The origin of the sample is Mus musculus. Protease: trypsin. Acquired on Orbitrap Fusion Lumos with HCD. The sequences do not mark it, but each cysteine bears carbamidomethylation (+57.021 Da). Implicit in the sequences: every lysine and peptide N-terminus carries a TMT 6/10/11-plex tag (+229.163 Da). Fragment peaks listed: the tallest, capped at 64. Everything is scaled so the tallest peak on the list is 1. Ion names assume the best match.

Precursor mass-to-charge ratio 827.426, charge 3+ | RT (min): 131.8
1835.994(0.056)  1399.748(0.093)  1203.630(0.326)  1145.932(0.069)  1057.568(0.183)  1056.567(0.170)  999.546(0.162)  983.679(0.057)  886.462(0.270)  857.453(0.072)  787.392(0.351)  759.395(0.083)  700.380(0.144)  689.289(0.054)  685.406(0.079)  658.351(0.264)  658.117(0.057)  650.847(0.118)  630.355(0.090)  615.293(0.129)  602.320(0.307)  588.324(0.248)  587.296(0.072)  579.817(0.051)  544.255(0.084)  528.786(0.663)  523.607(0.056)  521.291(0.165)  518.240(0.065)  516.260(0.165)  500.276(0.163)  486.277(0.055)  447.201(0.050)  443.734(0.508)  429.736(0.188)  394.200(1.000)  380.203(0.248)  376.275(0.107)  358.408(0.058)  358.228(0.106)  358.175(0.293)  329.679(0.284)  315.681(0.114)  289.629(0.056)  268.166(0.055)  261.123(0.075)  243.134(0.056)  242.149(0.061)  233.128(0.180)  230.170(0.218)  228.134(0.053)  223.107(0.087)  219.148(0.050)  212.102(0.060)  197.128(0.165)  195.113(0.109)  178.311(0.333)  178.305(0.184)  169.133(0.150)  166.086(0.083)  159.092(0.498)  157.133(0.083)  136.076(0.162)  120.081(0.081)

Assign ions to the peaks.
y1+ 166.09, y2+ 223.11, b1+ 358.23, b2+ 521.29, b3+ 658.35, b3++ 329.68, b4+ 787.39, b4++ 394.20, b5+ 886.46, b5++ 443.73, b6+ 999.55, b6++ 500.28, b7+ 1056.57, b7++ 528.79, b8+ 1203.63, b8++ 602.32, b9++ 650.85, b10+ 1399.75, b10++ 700.38, a3+ 630.36, a4+ 759.40, int. PV-CO 169.13, int. PP 195.11, int. PV 197.13, int. PY-CO 233.13, int. ALG 242.15, int. PY 261.12, int. PPY 358.18, int. PYW 447.20, int. PYWA 518.24, int. PPYW 544.26, int. PPYWA 615.29, immonium F 120.08, immonium Y 136.08, immonium W 159.09, cleaved tag 230.17, b7+ 13C 1057.57

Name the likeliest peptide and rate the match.
QYHEVIGFPVMPPYWALGF 0.99